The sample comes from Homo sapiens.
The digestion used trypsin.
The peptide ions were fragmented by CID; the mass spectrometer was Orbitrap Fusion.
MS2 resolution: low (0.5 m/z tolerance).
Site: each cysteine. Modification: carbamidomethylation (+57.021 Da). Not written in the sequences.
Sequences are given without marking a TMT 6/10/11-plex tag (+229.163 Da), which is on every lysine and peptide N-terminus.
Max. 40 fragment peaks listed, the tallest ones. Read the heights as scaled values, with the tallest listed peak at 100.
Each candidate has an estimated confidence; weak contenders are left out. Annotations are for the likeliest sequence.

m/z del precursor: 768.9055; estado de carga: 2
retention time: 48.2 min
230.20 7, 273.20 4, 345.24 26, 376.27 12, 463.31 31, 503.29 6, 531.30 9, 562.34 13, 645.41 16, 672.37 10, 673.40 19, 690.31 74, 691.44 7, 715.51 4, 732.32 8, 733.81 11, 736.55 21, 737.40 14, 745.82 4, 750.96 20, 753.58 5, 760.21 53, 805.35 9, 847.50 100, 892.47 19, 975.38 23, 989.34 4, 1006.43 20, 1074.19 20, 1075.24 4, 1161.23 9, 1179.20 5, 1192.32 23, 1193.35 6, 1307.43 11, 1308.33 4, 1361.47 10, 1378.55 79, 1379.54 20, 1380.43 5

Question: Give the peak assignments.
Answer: 847.50 b5+, 690.31 y4+, 760.21 parent-H2O++, 463.31 y2+, 345.24 b1+, 975.38 b6+, 1192.32 y8+, 1006.43 y7+, 673.40 y4-NH3+, 892.47 y6+, 645.41 b3+, 562.34 y3+, 376.27 y1+, 672.37 y4-H2O+, 805.35 y5+, 531.30 b2+, 732.32 b4+, 691.44 y4+ isotope, 503.29 a2+, 1193.35 y8+ isotope, 989.34 y7-NH3+, 715.51 b4-NH3+

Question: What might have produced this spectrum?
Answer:
- DWNSDQVSK	99%

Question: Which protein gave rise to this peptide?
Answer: Chymotrypsin-like elastase family member 2B (CELA2B, P08218), residues 110 to 118.

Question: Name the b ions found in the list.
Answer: b1, b2, b3, b4, b5 and b6.

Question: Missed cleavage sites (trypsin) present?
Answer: No site was missed.

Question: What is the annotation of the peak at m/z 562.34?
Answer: The peak at m/z 562.34 is y3+: the last 3 residues (VSK), charge 1+.